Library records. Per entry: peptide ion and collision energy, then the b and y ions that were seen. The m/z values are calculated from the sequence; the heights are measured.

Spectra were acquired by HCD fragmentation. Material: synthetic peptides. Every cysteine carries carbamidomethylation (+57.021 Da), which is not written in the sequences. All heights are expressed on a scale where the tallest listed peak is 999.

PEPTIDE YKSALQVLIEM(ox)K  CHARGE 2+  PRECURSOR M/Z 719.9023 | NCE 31
147.113 120 y1
292.166 849 b2
294.148 450 y2
379.198 210 b3
423.191 340 y3
450.235 100 b4
536.275 360 y4
563.319 170 b5
638.371 330 y11 2+
649.359 390 y5
691.377 110 b6
748.427 260 y6
790.446 190 b7
876.486 280 y7
903.530 210 b8
989.570 250 y8
1016.614 150 b9
1060.607 220 y9
1145.656 110 b10
1147.639 999 y10

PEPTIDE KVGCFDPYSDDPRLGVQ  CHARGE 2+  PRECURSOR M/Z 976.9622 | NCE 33
147.076 20 y1
228.171 20 b2
285.192 10 b3
445.223 10 b4
592.291 20 b5
623.807 10 y11 2+
669.404 999 y6
707.318 210 b6
784.431 20 y7
986.490 10 y9
1246.606 100 y11
1284.520 80 b11

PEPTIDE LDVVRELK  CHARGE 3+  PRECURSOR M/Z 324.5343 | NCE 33
147.113 656 y1
229.118 62 b2
260.197 281 y2
322.708 62 y5 2+
372.242 140 y6 2+
389.239 47 y3
429.756 109 y7 2+
545.341 297 y4
644.409 999 y5
712.399 109 b6
743.477 47 y6

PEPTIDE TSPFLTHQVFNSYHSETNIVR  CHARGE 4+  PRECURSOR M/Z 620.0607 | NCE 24
175.119 29 y1
189.087 206 b2
478.251 29 y8 2+
610.968 15 y15 3+
644.650 29 y16 3+
660.321 29 y11 2+
682.345 88 y17 3+
731.368 132 y18 3+
733.855 73 y12 2+
763.719 999 y19 3+
783.389 73 y13 2+
784.399 15 b7
792.729 44 y20 3+
818.437 59 y7
847.418 29 y14 2+
915.948 29 y15 2+

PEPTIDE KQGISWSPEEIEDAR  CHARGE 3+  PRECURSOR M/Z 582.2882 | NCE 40
175.119 280 y1
246.156 999 y2
257.161 70 b2
314.182 20 b3
361.183 150 y3
427.266 50 b4
479.727 80 y8 2+
490.226 250 y4
514.298 80 b5
603.310 290 y5
700.378 60 b6
732.352 380 y6
787.410 100 b7
861.395 290 y7
958.448 290 y8
1013.505 20 b9
1045.480 20 y9

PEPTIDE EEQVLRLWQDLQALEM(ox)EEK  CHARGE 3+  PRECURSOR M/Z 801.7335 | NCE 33
147.113 260 y1
259.092 170 b2
276.155 160 y2
387.151 290 b3
405.198 60 y3
486.219 170 b4
527.788 50 b8 2+
552.233 300 y4
591.817 50 b9 2+
649.330 280 b10 2+
681.276 529 y5
755.405 270 b6
794.360 589 y6
865.397 999 y7
868.489 290 b7
902.949 80 y14 2+
959.491 350 y15 2+
993.456 420 y8
1009.025 210 y16 2+
1054.568 340 b8
1073.054 180 y17 2+
1106.540 130 y9
1221.567 210 y10
1297.654 370 b10
1410.738 80 b11

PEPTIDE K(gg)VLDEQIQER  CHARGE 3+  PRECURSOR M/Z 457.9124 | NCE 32
175.119 230 y1
273.156 30 y4 2+
304.162 190 y2
342.214 200 b2
350.187 20 b5 2+
414.217 100 b6 2+
432.220 999 y3
455.298 150 b3
545.304 649 y4
570.325 200 b4
673.363 110 y5
699.367 190 b5
802.405 40 y6
827.426 160 b6
917.432 50 y7

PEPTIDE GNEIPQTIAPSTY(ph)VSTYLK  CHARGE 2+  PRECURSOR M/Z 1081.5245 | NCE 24
172.072 20 b2
260.197 10 y2
301.114 150 b3
414.198 70 b4
611.340 20 y5
639.310 10 b6
740.357 30 b7
853.441 100 b8
874.929 999 y15 2+
924.479 80 b9
931.471 40 y16 2+
1141.518 20 y9
1238.570 250 y10
1309.608 240 y11
1422.692 40 y12
1523.739 40 y13
1748.851 110 y15

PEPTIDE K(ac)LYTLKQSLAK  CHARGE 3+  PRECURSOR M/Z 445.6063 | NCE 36
147.113 999 y1
218.150 869 y2
284.197 959 b2
331.234 250 y3
337.713 140 y6 2+
394.255 150 y7 2+
418.266 639 y4
444.779 380 y8 2+
447.260 470 b3
459.276 30 b7 2+
502.792 20 b8 2+
526.311 310 y9 2+
546.325 679 y5
548.308 180 b4
559.334 10 b9 2+
582.853 80 y10 2+
661.392 60 b5
674.420 849 y6
787.504 420 y7
789.487 40 b6
888.551 430 y8
917.545 10 b7
1004.578 40 b8
1051.615 80 y9